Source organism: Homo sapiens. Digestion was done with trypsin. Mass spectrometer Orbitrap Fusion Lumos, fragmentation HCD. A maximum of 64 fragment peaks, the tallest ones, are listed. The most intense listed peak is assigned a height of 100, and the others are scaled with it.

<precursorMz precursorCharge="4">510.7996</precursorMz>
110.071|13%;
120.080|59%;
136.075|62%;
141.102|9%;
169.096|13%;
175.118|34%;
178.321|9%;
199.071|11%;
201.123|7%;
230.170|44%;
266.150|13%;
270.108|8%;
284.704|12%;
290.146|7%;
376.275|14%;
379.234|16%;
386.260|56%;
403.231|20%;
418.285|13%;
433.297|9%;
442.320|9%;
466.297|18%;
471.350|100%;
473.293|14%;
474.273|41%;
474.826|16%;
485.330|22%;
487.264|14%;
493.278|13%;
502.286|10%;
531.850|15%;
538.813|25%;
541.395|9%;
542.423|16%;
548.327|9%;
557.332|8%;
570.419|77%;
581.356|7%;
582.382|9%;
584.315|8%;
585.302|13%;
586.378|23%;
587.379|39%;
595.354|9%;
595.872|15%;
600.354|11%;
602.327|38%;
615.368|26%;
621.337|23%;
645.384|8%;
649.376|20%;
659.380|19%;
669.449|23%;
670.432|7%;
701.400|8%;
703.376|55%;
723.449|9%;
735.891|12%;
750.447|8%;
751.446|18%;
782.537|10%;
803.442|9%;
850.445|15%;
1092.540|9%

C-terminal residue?
Arginine, i.e. R.

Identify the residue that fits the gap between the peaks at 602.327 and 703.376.
The match is threonine (T): gap 101.049, residue mass 101.048.

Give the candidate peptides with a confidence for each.
LK[TMT6plex]VPPAINQFTQALDR
Confidence in the match: 99%
Other possibilities: none found

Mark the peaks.
m/z 175.118: y1
m/z 290.146: y2
m/z 403.231: y3
m/z 474.273: y4
m/z 602.327: y5
m/z 703.376: y6
m/z 850.445: y7
m/z 1092.540: y9
m/z 735.891: y13(2+)
m/z 471.350: b2
m/z 570.419: b3
m/z 418.285: b6(2+)
m/z 474.826: b7(2+)
m/z 531.850: b8(2+)
m/z 595.872: b9(2+)
m/z 584.315: y5-18
m/z 585.302: y5-17
m/z 542.423: a3
m/z 141.102: internal PA-28
m/z 169.096: internal PA
m/z 266.150: internal PPA
m/z 379.234: internal PPAI
m/z 493.278: internal PPAIN
m/z 621.337: internal PPAINQ
m/z 120.080: immonium F
m/z 230.170: cleaved tag

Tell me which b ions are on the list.
b2, b3, b6, b7, b8 and b9.